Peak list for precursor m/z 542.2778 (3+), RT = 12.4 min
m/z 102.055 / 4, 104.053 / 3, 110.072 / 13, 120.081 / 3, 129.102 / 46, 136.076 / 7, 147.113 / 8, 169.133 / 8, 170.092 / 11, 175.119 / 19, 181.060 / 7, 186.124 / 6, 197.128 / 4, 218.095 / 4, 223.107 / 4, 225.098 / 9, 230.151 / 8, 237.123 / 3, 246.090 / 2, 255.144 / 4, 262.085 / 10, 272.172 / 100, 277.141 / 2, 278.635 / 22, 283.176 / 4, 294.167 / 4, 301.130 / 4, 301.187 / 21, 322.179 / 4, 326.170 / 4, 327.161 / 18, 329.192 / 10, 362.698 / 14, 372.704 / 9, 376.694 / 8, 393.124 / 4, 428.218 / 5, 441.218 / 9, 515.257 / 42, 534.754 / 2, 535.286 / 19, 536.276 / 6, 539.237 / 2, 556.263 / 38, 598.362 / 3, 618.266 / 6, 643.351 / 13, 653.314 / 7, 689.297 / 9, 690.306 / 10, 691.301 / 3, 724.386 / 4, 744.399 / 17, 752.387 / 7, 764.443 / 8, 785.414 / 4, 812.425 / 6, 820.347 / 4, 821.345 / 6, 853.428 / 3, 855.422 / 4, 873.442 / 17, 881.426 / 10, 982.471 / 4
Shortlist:
  HRFDPVETKGEGPR - firm, 99%
Molecular formula: C70H109N23O22
Calculated mass: 1623.8118 Da
Backbone bonds with an ion: 10 of 13
Source protein: ERO1-like protein beta (ERO1B, Q86YB8)
Residues: 285-298
Neutral mass: 1623.812 Da
Ions assigned: y2 272.172 | y5 515.257 | b4 556.263 | b4++ 278.635 | y1 175.119 | y10++ 535.286 | b5++ 327.161 | y8 873.442 | y7 744.399 | y6 643.351 | immonium H 110.072 | b7 881.426 | y3 329.192 | y7++ 372.704 | b7++ 441.218 | int(PV-CO) 169.133 | int(TK) 230.151 | b6++ 376.694 | b5 653.314 | b6 752.387 | int(KG) 186.124 | precursor-H2O+++ 536.276 | y8-H2O++ 428.218 | immonium E 102.055 | a6 724.386 | int(PV) 197.128 | y6++ 322.179 | b2 294.167 | int(PVE) 326.170 | b8 982.471 | y2-NH3 255.144 | a7 853.428 | immonium F 120.081 | b2-NH3 277.141 | b4-NH3 539.237

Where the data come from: The sample analysed here came from Homo sapiens. Ejaculated human spermatozoa proteins fractionated and trypsin-digested; shotgun LC-MS/MS on Q Exactive instruments, with targeted LC-SRM and immunohistochemistry validation. Proteins were cut into peptides with trypsin. The experiment used HCD for fragmentation.